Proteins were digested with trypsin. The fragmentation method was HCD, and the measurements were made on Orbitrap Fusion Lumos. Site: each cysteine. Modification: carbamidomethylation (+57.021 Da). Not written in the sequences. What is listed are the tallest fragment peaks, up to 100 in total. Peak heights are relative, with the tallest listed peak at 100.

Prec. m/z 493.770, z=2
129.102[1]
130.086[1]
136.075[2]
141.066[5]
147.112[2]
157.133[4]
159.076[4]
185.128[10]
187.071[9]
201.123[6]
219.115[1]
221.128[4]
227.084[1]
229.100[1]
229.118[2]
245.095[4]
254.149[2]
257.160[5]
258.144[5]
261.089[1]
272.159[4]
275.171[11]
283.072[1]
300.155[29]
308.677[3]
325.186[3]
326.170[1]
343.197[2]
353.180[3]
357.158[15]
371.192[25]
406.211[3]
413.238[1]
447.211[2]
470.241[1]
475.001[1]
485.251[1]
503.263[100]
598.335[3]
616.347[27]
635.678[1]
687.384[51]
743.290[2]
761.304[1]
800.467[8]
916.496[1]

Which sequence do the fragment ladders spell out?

Precursor neutral mass is 985.525 Da (m/z 493.770, charge state 2+).

y ions in order from the C-terminus, measured from water plus a proton (19.018):
y1 147.112: +128.094 = K
y2 275.171: +128.059 = Q
y3 406.211: +131.040 = M
y4 503.263: +97.052 = P
y5 616.347: +113.084 = L/I
y6 687.384: +71.037 = A
y7 800.467: +113.083 = L/I
Difference between MH+ and the last y ion: 186.07 = possibly W, or A + D, or E + G

Reading the b ions from the N-terminus, with a proton (1.007) as the start:
b(n) 187.071: +186.064 = possibly W, or A + D, or E + G
b(n) 300.155: +113.084 = L/I
b(n) 371.192: +71.037 = A

Result: (186.064 Da)LALPMQK, incomplete where a mass is shown. Any L could be I.

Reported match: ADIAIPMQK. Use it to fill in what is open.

AD accounts for the 186.064 gap (calc. 186.064).
Calculated mass 985.527 Da; observed 985.525 Da.

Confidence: 99%
Ions assigned:
mz,ion
147.11,y1
275.17,y2
406.21,y3
503.26,y4
616.35,y5
308.68,y5^2
687.38,y6
800.47,y7
187.07,b2
300.16,b3
371.19,b4
129.10,y1-18
130.09,y1-17
257.16,y2-18
258.14,y2-17
353.18,b4-18
159.08,a2
272.16,a3
343.20,a4
485.25,parent-17^2
157.13,internal IA-28
185.13,internal IA
201.12,internal DI-28
229.10,internal PM
229.12,internal DI
357.16,internal PMQ
413.24,internal DIAI
470.24,internal IPMQ